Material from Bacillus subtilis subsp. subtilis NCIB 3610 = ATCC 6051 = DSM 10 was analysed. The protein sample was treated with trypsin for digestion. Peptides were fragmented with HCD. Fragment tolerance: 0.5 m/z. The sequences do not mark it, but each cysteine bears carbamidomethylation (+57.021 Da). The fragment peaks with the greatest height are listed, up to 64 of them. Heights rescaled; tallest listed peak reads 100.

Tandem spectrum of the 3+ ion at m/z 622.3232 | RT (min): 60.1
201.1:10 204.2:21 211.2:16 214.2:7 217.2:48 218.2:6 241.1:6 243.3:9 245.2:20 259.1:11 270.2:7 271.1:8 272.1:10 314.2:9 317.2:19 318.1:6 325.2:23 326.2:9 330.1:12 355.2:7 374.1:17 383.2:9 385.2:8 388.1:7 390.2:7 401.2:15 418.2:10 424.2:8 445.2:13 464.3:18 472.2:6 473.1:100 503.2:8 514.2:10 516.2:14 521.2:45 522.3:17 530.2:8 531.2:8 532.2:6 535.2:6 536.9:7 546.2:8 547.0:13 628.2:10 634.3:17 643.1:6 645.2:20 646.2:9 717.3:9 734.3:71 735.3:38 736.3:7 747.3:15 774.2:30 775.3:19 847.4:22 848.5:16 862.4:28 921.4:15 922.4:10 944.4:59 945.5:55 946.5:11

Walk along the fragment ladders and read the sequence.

The precursor ion at m/z 622.3232 carries charge 3+, so its neutral mass is 1863.948 Da.

y series, C-terminal residue first, counted from water plus a proton (19.018):
y2 204.2: +185.2 = a gap (could be A + N, or G + K/Q, in either order)
y3 317.2: +113.0 = L/I
y4 464.3: +147.1 = F
y5 521.2: +56.9 = G
y7 734.3: +213.1 = a gap (could be G + R, or N + V, in either order)
y8 847.4: +113.1 = L/I
y9 944.4: +97.0 = P
From the final y ion to the full peptide (MH+): 920.6 = unidentified residues

In the b series, reading runs from the N-terminus and begins at a proton (1.007):
b2 245.2: +244.2 = a gap (could be D + E, or F + P, or L/I + M, or M(+15.99) + P, in either order)
b3 374.1: +128.9 = E
b4 445.2: +71.1 = A
b5 516.2: +71.0 = A
b6 645.2: +129.0 = E
b7 774.2: +129.0 = E
b8 921.4: +147.2 = F

Partial sequence: [244.2 Da]EAAEEFPL[213.1 Da]GFL[185.2 Da]. Leu and Ile weigh the same, so both are written L.

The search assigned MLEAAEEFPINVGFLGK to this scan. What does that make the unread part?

244.2 Da is ML, whose residues add up to 244.125.
213.1 Da is NV, whose residues add up to 213.111.
185.2 Da is GK, whose residues add up to 185.116.
Whole peptide: calculated 1863.944 Da, measured 1863.948.

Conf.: 99%
Fragment ions: {"204.2": "y2", "217.2": "a2", "245.2": "b2", "317.2": "y3", "374.1": "b3", "424.2": "y8(2+)", "445.2": "b4", "464.3": "y4", "473.1": "y9(2+)", "503.2": "y5-18", "516.2": "b5", "521.2": "y5", "522.3": "y5 isotope", "546.2": "y10(2+)", "645.2": "b6", "646.2": "b6 isotope", "734.3": "y7", "735.3": "y7 isotope", "774.2": "b7", "775.3": "b7 isotope", "847.4": "y8", "921.4": "b8", "922.4": "b8 isotope", "944.4": "y9"}